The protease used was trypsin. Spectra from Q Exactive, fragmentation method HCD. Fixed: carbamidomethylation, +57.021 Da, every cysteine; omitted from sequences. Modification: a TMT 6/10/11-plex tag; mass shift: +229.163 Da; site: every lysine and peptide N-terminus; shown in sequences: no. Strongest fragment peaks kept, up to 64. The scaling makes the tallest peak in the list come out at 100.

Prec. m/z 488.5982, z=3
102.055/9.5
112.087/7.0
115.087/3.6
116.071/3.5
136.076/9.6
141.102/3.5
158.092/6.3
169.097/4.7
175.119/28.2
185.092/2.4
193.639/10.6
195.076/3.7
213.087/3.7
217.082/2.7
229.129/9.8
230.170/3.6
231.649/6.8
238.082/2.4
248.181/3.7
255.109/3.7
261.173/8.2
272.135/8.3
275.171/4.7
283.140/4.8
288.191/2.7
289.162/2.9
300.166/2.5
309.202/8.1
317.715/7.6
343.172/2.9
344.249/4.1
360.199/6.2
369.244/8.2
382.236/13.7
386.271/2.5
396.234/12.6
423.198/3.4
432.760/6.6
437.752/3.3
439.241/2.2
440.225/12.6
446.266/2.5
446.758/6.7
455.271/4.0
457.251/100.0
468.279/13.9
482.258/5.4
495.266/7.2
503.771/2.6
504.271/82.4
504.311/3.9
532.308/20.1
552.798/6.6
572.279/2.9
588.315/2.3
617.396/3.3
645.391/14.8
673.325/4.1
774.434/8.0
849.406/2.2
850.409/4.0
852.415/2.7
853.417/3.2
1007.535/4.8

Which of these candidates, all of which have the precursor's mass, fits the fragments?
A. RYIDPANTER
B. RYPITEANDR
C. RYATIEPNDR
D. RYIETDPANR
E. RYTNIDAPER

Candidate D.

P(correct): 99%
Fragment assignments: y1 175.119, y2 289.162, y3 360.199, y4 457.251, y4²⁺ 229.129, y5 572.279, y6 673.325, b1 386.271, b1²⁺ 193.639, b2²⁺ 275.171, b4²⁺ 396.234, b5²⁺ 446.758, b6 1007.535, b6²⁺ 504.271, b7²⁺ 552.798, b8²⁺ 588.315, y1-NH3 158.092, y2-NH3 272.135, y3-NH3 343.172, y4-H2O 439.241, y4-NH3 440.225, b2-NH3 532.308, b3-NH3 645.391, b4-NH3 774.434, b5-H2O²⁺ 437.752, b6-H2O²⁺ 495.266, int. PA-CO 141.102, int. PA 169.097, int. DP-CO 185.092, int. DP 213.087, int. TD 217.082, int. PAN 283.140, immonium E 102.055, immonium R-NH3 112.087, immonium Y 136.076, whole tag 230.170